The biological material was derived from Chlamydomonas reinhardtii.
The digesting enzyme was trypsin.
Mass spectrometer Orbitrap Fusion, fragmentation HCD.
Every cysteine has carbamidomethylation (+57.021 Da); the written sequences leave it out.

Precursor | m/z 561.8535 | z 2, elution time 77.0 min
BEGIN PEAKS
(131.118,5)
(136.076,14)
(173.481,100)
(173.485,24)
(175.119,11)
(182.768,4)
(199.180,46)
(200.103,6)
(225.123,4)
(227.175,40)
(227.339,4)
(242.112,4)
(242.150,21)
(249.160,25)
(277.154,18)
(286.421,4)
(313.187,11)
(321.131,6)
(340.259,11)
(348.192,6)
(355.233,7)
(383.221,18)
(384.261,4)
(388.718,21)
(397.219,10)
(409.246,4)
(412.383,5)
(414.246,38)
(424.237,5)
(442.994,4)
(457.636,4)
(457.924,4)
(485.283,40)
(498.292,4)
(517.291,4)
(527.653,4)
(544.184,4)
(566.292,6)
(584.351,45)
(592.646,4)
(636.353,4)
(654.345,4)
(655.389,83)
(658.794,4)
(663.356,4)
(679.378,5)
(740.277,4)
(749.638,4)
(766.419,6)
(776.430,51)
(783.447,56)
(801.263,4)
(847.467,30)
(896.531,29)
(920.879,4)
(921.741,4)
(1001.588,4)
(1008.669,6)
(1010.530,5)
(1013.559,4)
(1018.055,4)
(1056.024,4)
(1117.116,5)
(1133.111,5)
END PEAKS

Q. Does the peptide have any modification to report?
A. No, nothing to report.

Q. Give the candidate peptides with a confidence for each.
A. LLLQAVAPAAR (confidence 99%)

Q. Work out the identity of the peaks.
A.
ion	m/z
y1	175.119
a2	199.180
int QA	200.103
b2	227.175
int LQ	242.150
int LQA	313.187
b3	340.259
int LLQ	355.233
y4-NH3	397.219
y4	414.246
y5	485.283
y6	584.351
y7	655.389
y8-NH3	766.419
y8	783.447
y9	896.531
Likely interfering peptide: LYAPLYVER/2 at m/z 562.31, with b2 277.154, b3 348.192, y4 566.292, y5 679.378, y6 776.430, y7 847.467, y8 1010.530